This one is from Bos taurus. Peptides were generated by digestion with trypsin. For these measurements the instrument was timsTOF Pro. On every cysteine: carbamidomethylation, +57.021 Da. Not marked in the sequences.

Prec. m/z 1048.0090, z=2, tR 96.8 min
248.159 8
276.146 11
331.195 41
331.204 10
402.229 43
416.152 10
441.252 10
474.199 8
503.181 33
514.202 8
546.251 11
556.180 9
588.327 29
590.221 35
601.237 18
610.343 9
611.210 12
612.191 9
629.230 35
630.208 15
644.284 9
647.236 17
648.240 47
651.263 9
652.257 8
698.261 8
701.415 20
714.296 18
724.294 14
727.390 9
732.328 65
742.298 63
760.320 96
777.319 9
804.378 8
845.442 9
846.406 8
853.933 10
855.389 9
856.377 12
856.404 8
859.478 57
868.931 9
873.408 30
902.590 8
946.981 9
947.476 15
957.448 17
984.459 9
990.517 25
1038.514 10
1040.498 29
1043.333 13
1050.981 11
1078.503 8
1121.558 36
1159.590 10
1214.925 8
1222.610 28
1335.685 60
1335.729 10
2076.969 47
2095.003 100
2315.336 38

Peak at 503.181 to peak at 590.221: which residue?
The observed gap, 87.040, agrees with the residue mass of serine (S), 87.032.

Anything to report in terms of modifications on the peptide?
None.

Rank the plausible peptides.
DSWNSGIITMMSALSVAPSK (prob. 0.99)

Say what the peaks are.
m/z 331.195: y3
m/z 402.229: y4
m/z 503.181: b4
m/z 588.327: y6
m/z 590.221: b5
m/z 629.230: b6-18
m/z 630.208: b6-17
m/z 647.236: b6
m/z 701.415: y7
m/z 732.328: a7
m/z 742.298: b7-18
m/z 760.320: b7
m/z 845.442: y17-17^2
m/z 853.933: y17^2
m/z 855.389: b8-18
m/z 856.377: b8-17
m/z 859.478: y9
m/z 873.408: b8
m/z 946.981: y18^2
m/z 947.476: y18^2 iso1
m/z 990.517: y10
m/z 1121.558: y11
m/z 1222.610: y12
m/z 1335.685: y13
m/z 2095.003: precursor

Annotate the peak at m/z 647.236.
m/z 647.236 = b6; the first 6 residues (DSWNSG), charge 1+.

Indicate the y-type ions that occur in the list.
y3, y4, y6, y7, y9, y10, y11, y12, y13, y17 and y18.